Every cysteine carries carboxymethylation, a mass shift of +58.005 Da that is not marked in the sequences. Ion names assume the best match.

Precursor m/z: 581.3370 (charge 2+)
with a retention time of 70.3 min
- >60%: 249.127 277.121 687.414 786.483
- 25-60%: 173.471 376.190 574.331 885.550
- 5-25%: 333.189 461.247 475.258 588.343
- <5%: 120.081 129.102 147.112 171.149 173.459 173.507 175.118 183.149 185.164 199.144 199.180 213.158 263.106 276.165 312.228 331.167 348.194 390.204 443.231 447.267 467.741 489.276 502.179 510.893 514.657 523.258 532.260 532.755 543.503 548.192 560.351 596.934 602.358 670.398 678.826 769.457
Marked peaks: 175.12 (y1 +R), 276.17 (y2 +T), 333.19 (y3 +G), 461.25 (y4 +Q), 574.33 (y5 +L), 687.41 (y6 +L), 786.48 (y7 +V), 885.55 (y8 +V), 277.12 (b2 +M(diox)L), 376.19 (b3 +V), 475.26 (b4 +V), 588.34 (b5 +L), 443.23 (y4-H2O), 769.46 (y7-NH3), 249.13 (a2), 348.19 (a3), 447.27 (a4), 560.35 (a5), 171.15 (int VV-CO), 185.16 (int LV-CO), 199.14 (int VV), 213.16 (int LV), 312.23 (int LVV)
ID: M(diox)LVVLLQGTR (0.85) / none of these (0.15)
Modifications: dioxidation on M1
Calculated mass: 1160.6587 Da
Error: +0.6 ppm
Backbone bonds with an ion: 8 of 9
Residues whose order the peaks leave open: M1-L2

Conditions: The specimen is from Sus scrofa. Recorded for this sample: material: small intestinal submucosa; treatment: decellularized (commercial). Digestion enzyme: trypsin. Spectra were acquired on Orbitrap Fusion.